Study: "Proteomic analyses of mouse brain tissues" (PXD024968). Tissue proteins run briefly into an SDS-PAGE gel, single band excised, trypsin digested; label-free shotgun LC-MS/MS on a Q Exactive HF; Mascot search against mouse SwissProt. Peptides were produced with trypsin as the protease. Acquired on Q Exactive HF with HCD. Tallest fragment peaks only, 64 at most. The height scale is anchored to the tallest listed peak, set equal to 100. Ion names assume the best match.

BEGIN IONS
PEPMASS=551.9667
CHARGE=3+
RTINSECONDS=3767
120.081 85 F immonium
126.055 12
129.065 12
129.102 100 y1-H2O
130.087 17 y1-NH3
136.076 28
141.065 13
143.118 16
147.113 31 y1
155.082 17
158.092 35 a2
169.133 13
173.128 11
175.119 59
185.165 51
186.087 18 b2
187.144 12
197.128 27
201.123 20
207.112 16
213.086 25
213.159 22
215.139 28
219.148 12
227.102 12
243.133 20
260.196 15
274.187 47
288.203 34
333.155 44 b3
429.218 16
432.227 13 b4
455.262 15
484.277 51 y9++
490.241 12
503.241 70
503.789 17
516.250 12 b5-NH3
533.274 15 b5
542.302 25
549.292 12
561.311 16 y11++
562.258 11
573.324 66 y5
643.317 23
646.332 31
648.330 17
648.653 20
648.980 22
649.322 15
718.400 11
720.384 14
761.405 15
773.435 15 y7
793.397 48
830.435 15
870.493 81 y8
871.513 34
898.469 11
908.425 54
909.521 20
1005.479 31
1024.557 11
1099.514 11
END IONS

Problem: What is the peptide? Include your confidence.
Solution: NAFVTPGPPSIPEVTK
Probability: 0.99
Alternative assignments: none found

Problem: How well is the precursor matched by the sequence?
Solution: Calculation gives m/z 551.9664, hence an error of +0.5 ppm.

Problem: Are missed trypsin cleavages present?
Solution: None were missed.

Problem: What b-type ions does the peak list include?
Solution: b2, b3, b4 and b5.

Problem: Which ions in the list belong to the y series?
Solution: y1, y5, y7, y8, y9 and y11.